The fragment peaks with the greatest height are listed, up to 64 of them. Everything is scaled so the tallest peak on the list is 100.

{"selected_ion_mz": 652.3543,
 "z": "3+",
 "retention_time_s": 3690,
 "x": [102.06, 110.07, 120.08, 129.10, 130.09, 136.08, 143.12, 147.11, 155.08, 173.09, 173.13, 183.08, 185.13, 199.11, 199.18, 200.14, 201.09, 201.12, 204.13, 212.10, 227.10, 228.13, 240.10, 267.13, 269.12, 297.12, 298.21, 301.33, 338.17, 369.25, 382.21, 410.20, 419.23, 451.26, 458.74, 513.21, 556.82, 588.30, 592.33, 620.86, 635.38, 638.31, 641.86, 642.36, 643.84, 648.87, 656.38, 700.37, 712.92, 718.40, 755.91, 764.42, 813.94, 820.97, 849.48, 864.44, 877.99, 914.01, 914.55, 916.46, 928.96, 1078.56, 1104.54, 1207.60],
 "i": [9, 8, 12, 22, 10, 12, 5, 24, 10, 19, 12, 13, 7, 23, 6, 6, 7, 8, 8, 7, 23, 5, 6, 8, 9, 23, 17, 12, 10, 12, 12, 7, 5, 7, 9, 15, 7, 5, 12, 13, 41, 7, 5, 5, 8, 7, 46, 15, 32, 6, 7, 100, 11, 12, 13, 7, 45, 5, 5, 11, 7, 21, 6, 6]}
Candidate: EAGGLCIAQSVRIPQERK
Confidence in the match: almost certain
Monoisotopic mass: 1954.0418 Da | Precursor mass error: -0.4 ppm | Matched intensity: 51% | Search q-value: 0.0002 | Source protein: Metabotropic glutamate receptor 7 (Grm7, Q68ED2) | Organism: Mus musculus | Neutral mass: 1954.041 Da | Order not fixed by the main ion series: E1-A2, S10-R17
Explained peaks:
147.11 y1
556.82 y9^2
620.86 y10^2
656.38 y11^2
712.92 y12^2
764.42 y13^2
820.97 y14^2
849.48 y15^2
877.99 y16^2
201.09 b2
129.10 y1-H2O
130.09 y1-NH3
755.91 y13-NH3^2
183.08 b2-H2O
240.10 b3-H2O
297.12 b4-H2O
410.20 b5-H2O
513.21 b6-H2O
102.06 a1
173.09 a2
185.13 int IA
228.13 int GGL

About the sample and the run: Taxonomy: Mus musculus. Sample details: strain: C57BL/10J; extract: SDS lysate, MED FASP LysC and trypsin digest. Digestion enzyme: trypsin. Mass spectrometer Q Exactive HF, fragmentation HCD.